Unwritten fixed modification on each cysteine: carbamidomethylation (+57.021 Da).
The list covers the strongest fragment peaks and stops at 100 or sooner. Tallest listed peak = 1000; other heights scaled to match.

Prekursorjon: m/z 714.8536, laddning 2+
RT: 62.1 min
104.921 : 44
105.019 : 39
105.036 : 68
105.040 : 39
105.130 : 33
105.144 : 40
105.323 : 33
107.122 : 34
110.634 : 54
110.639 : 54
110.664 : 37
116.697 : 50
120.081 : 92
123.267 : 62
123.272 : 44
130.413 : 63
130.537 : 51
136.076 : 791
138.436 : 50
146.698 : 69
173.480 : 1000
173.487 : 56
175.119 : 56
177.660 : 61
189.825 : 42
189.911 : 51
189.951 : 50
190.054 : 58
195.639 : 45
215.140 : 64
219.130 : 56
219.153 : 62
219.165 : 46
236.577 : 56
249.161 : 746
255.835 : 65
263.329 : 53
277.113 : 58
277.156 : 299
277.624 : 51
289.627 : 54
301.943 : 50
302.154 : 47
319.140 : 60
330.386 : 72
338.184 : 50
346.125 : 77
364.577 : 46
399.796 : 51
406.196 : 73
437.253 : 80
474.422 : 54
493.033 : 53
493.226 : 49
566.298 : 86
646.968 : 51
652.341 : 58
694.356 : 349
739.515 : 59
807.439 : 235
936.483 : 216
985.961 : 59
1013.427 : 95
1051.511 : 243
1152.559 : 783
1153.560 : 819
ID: YLTDEIQEVYR
Match probability: 99%
PTMs: none
Monoisotopic mass: 1427.6933 Da
Error: -0.4 ppm
Intensity explained: 58%
Backbone bonds with an ion: 9 of 10
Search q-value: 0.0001
Organism: Nitratidesulfovibrio vulgaris
Neutral mass: 1427.693 Da
Fragment matches: 136.076 = imm(Y) | 175.119 = y1 | 215.140 = int(LT) | 249.161 = a2 | 277.156 = b2 | 338.184 = y2 | 346.125 = int(TDE) | 437.253 = y3 | 493.226 = b4 | 566.298 = y4 | 694.356 = y5 | 807.439 = y6 | 936.483 = y7 | 1051.511 = y8 | 1152.559 = y9 | 1153.560 = y9+i

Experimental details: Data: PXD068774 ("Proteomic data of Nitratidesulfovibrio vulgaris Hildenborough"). The sample was obtained from Nitratidesulfovibrio vulgaris str. Hildenborough. The protein sample was treated with trypsin for digestion. The peptide ions were fragmented by HCD; the mass spectrometer was Orbitrap Fusion.